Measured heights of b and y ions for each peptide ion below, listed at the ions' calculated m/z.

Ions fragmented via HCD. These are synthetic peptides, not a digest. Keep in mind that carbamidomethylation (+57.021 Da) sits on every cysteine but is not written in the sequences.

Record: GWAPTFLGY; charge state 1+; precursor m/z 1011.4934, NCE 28
182.081 3 y1
239.103 13 y2
244.108 46 b2
315.145 73 b3
352.187 20 y3
412.198 28 b4
499.255 64 y4
513.246 39 b5
600.303 15 y5
660.314 201 b6
697.356 999 y6
768.393 227 y7
773.398 347 b7
830.420 78 b8
954.472 3 y8

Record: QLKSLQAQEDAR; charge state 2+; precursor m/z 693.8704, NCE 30
175.119 64 y1
242.150 157 b2
246.156 874 y2
361.183 84 y3
457.277 62 b4
490.226 78 y4
573.299 622 y10 2+
618.284 141 y5
629.841 121 y11 2+
689.321 427 y6
698.420 24 b6
817.380 451 y7
930.464 342 y8
1017.496 999 y9
1141.585 103 b10
1145.591 504 y10

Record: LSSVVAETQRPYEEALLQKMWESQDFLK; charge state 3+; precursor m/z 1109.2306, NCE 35
147.113 574 y1
201.123 473 b2
260.197 380 y2
288.155 199 b3
387.224 387 b4
407.265 569 y3
486.292 164 b5
522.292 442 y4
650.351 172 y5
656.324 128 y10 2+
737.383 827 y6
830.912 277 b15 2+
866.425 587 y7
1052.505 970 y8
1071.579 489 b10
1137.594 260 b20 2+
1183.545 999 y9
1311.640 626 y10
1320.660 164 y21 2+
1385.181 185 y22 2+
1402.700 226 b24 2+
1420.700 629 y23 2+
1439.699 342 y11
1460.738 345 b13
1470.234 283 y24 2+
1552.783 163 y12
1660.818 228 b15
1773.902 287 b16
1886.986 184 b17

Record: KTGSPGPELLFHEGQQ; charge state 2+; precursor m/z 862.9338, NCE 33
147.076 839 y1
230.150 173 b2
275.135 87 y2
287.171 65 b3
332.156 117 y3
374.203 391 b4
434.232 50 b9 2+
461.199 155 y4
471.256 43 b5
528.278 158 b6
598.258 999 y5
632.838 342 b12 2+
676.336 371 y12 2+
697.359 443 b13 2+
719.852 57 y13 2+
725.870 296 b14 2+
745.326 501 y6
789.899 412 b15 2+
858.410 216 y7
867.457 178 b9
971.495 155 y8
980.541 272 b10
1127.609 425 b11
1197.590 131 y10
1254.611 118 y11
1264.668 195 b12
1351.664 488 y12
1393.711 55 b13
1495.718 48 y14
1596.765 52 y15

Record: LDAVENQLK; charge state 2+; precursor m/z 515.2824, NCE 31
147.113 784 y1
229.118 999 b2
260.197 59 y2
300.155 554 b3
388.255 58 y3
399.224 40 b4
502.298 263 y4
631.341 820 y5
730.409 399 y6
801.446 933 y7
916.473 610 y8

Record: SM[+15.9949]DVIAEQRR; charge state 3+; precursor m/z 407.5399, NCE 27
175.119 26 y1
230.143 89 y3 2+
235.075 50 b2
294.664 6 y4 2+
330.183 71 y5 2+
350.102 26 b3
386.725 184 y6 2+
436.259 237 y7 2+
449.170 8 b4
459.279 12 y3
493.773 999 y8 2+
567.290 76 y9 2+
588.321 6 y4
659.358 12 y5
772.442 5 y6

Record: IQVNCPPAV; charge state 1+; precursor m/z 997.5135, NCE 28
189.123 4 y2
242.150 54 b2
286.176 67 y3
341.218 26 b3
383.229 999 y4
455.261 27 b4
543.260 118 y5
615.292 96 b5
657.302 22 y6
712.345 32 b6
756.371 15 y7
809.397 4 b7
880.435 24 b8